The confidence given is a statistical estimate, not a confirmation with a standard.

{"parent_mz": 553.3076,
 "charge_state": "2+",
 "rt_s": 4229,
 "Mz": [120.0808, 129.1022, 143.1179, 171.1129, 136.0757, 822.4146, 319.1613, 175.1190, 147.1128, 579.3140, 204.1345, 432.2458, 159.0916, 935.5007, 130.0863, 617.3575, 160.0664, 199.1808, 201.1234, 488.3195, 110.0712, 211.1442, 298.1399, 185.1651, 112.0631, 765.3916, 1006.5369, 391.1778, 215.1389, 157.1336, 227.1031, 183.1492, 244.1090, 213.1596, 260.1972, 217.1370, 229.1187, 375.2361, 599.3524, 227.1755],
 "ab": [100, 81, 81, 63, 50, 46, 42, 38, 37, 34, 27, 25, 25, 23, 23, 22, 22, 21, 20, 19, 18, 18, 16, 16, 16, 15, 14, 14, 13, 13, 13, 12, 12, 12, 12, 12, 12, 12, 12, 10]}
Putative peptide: VALGWFLDGK
P(correct): 0.99
Elemental formula: C54H80N12O13; Monoisotopic mass: 1104.5968 Da; Precursor mass error: +3.5 ppm; Intensity explained: 65%; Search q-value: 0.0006; Observed mass: 1104.601 Da
Annotation: immonium F at 120.0808; y1-H2O at 129.1022; y1-NH3 at 130.0863; a2 at 143.1179; y1 at 147.1128; immonium W at 159.0916; b2 at 171.1129; LD-CO internal at 201.1234; y2 at 204.1345; LD internal at 229.1187; GW internal at 244.1090; y3 at 319.1613; GWF internal at 391.1778; y4 at 432.2458; y5 at 579.3140; y6 at 765.3916; y7 at 822.4146; y8 at 935.5007; y9 at 1006.5369

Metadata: Digest: trypsin. Tandem mass spectra were obtained on Orbitrap Exploris 480 by means of HCD fragmentation.